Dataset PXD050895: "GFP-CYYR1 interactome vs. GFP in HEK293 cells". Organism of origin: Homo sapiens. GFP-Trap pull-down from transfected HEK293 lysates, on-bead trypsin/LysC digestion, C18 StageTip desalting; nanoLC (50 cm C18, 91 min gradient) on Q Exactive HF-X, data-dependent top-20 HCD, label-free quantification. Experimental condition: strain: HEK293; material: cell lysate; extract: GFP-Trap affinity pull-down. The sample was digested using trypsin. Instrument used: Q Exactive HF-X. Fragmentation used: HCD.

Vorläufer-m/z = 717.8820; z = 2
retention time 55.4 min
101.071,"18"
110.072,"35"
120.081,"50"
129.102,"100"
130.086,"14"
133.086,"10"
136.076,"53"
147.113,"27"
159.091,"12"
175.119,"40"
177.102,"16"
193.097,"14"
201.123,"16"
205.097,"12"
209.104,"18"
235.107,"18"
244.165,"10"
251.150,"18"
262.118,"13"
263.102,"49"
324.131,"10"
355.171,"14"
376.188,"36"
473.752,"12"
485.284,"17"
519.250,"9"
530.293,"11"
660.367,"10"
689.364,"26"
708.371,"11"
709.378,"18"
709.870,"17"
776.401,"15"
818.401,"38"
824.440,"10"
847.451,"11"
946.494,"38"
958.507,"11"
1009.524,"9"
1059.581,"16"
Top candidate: DFLLKEAVESQR - 99%
Calculated mass: 1433.7514 Da
Precursor error: -1.4 ppm
Explained intensity: 44%
Cleavages seen: 8 of 11
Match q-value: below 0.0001
From protein: Alpha-taxilin (TXLNA, P40222)
Organism: Homo sapiens
Observed mass: 1433.749 Da
Explained peaks: {"101.071": "imm(Q)", "120.081": "imm(F)", "175.119": "y(1)", "235.107": "a(2)", "263.102": "b(2)", "376.188": "b(3)", "473.752": "y(8)++", "519.250": "y(4)", "530.293": "y(9)++", "660.367": "y(11)++", "689.364": "y(6)", "709.378": "precursor-NH3++", "818.401": "y(7)", "946.494": "y(8)", "1059.581": "y(9)"}